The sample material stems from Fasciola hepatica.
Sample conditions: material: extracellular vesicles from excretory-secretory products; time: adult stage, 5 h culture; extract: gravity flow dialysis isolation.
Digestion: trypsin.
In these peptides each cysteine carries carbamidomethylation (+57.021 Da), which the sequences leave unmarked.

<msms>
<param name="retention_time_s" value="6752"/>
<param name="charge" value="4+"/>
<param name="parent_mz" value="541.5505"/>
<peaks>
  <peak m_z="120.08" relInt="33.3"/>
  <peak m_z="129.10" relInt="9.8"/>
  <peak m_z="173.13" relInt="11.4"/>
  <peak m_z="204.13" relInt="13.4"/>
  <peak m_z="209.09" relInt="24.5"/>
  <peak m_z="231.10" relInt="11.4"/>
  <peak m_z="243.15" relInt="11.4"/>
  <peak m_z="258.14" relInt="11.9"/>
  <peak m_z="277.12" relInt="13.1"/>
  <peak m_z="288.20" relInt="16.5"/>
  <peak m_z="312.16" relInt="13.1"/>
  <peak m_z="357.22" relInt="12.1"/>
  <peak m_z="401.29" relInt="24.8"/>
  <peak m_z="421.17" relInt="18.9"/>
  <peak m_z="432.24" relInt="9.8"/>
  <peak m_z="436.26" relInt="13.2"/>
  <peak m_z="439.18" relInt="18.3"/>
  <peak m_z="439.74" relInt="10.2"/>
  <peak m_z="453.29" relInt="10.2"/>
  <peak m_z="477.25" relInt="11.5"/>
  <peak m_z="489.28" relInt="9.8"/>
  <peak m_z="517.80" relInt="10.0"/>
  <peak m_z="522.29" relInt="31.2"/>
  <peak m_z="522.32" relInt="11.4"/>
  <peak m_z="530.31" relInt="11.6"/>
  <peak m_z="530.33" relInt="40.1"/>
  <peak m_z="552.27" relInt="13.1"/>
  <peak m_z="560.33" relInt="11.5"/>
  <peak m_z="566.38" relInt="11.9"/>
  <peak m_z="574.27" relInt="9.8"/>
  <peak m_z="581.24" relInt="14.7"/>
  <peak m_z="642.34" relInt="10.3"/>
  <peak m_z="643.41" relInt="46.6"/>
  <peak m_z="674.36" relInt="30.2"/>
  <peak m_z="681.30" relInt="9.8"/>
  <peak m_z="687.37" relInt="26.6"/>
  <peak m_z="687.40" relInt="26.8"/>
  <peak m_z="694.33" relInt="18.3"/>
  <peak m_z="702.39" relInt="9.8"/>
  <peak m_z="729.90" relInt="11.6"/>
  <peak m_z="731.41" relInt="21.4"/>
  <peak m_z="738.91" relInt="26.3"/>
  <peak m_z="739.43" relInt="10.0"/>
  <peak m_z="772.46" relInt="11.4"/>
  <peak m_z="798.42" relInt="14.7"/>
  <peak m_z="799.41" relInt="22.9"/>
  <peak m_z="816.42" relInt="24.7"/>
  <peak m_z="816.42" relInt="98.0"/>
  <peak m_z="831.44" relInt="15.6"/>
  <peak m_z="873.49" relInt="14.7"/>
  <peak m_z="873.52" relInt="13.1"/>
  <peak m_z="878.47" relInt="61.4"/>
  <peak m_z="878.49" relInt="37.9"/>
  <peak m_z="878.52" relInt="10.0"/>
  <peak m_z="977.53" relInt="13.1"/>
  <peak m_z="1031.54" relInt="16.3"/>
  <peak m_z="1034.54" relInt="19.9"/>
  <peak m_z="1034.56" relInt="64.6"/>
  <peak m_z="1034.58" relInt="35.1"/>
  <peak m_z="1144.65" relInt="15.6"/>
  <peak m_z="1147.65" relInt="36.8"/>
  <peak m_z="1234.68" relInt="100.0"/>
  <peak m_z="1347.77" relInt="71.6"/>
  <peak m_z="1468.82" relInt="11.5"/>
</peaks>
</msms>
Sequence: NKPISFEISIGVFGNKLDGK
Estimated confidence: 99%
Molecular formula: C99H159N25O29
Calculated mass: 2162.1736 Da
Matched intensity: 49%
Backbone bonds with an ion: 13 of 19
From protein: Otoferlin (D915_003628, A0A4E0S279)
Position in protein: 593-612
Precursor neutral mass: 2162.173 Da
Order not shown by the fragments: N1-K2, P3-I4, S5-F6, G14-N15, L17-D18, G19-K20
What each peak is: y12 (1234.68), b7 (816.42), y13 (1347.77), y10 (1034.56), y8 (878.47), y11 (1147.65), immonium F (120.08), b6 (687.37), y14++ (738.91), b7-NH3 (799.41), y7 (731.41), b7-H2O (798.42), y2 (204.13), b4-NH3 (436.26), y9 (977.53), y14-H2O++ (729.90), y5 (560.33), b2 (243.15), y8++ (439.74), b4 (453.29), y1-H2O (129.10), y4 (432.24), y9++ (489.28)